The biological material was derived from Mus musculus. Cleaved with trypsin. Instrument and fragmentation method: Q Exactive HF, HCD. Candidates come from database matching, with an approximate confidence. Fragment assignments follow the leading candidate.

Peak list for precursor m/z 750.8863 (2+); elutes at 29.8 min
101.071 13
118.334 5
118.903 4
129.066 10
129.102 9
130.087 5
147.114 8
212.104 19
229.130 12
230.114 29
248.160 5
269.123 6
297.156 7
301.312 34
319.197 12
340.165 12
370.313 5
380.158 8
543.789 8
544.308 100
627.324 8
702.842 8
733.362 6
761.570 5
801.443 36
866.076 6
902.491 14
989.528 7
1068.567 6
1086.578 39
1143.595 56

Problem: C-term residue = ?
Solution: Lysine, written K.

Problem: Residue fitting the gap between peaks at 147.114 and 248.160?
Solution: Observed 101.046, residue mass 101.048, matched to threonine (T).

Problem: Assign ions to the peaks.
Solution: a2 = 101.071, b2 = 129.066, y1-H2O = 129.102, y1-NH3 = 130.087, y1 = 147.114, b3-H2O = 212.104, b3 = 230.114, y2 = 248.160, internal-PQA = 297.156, y3 = 319.197, b4-H2O = 340.165, y11++ = 543.789, y5 = 544.308, y13-H2O++ = 627.324, y8 = 801.443, y9 = 902.491, y10 = 989.528, y11-H2O = 1068.567, y11 = 1086.578, y12 = 1143.595

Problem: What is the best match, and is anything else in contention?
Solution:
  GATQGPSTGTVPQATK [99%]

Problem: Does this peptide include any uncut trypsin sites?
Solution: It has none.

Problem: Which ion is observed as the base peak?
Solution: The ion at m/z 544.308 is y5, corresponding to the last 5 residues (PQATK), charge 1+.

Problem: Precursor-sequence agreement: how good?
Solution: Against the calculated m/z of 750.8863, the error is 0.0 ppm.

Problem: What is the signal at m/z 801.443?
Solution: m/z 801.443: y8, the last 8 residues (GTVPQATK), charge 1+.